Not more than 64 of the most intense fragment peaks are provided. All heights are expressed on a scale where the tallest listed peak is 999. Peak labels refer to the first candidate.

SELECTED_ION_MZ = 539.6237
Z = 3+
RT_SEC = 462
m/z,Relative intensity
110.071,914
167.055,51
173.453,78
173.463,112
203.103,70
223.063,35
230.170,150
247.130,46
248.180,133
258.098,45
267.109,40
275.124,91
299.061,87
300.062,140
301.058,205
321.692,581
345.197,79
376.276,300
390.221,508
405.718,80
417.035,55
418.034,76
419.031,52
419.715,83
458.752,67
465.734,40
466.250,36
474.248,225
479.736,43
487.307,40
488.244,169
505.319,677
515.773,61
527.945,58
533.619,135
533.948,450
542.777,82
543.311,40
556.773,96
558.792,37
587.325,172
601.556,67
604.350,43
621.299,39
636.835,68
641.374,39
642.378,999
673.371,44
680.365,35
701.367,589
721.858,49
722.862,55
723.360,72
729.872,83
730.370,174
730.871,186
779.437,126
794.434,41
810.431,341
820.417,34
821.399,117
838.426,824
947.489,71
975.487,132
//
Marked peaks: 110.07 immonium H, 230.17 intact tag, 247.13 internal HH-CO, 267.11 internal HE, 275.12 internal HH, 321.69 y3++, 345.20 b1, 376.28 y1, 390.22 y4++, 419.72 b5++, 458.75 y5++, 479.74 b6-NH3++, 487.31 y2-H2O, 488.24 b6++, 505.32 y2, 515.77 y6++, 533.62 precursor-H2O+++, 533.95 precursor-NH3+++, 556.77 b7++, 587.33 b3, 621.30 b8++, 636.84 y8++, 642.38 y3, 673.37 a4, 701.37 b4, 779.44 y4, 810.43 a5, 820.42 b5-H2O, 821.40 b5-NH3, 838.43 b5, 947.49 a6, 975.49 b6
Sequence: [TMT6plex]-DLENHHHEK[TMT6plex] (prob. 0.99)
Mods: a TMT 6/10/11-plex tag on the N-terminus and a TMT 6/10/11-plex tag on K9 | Share of listed intensity explained: 76% | Source protein: Dynein regulatory complex subunit 3 (DRC3, Q9H069) | Residues: 407-415 | Taxon: Homo sapiens | Observed mass: 1615.849 Da | Stretches of unproven order: L2-E3

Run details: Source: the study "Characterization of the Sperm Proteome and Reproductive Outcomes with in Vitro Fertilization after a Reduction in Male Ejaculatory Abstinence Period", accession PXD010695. The sample under study is from Homo sapiens. The sample: material: sperm from semen; clinical group: normal. The peptides result from digestion with trypsin. Fragment spectra were generated by HCD and measured on Orbitrap Fusion.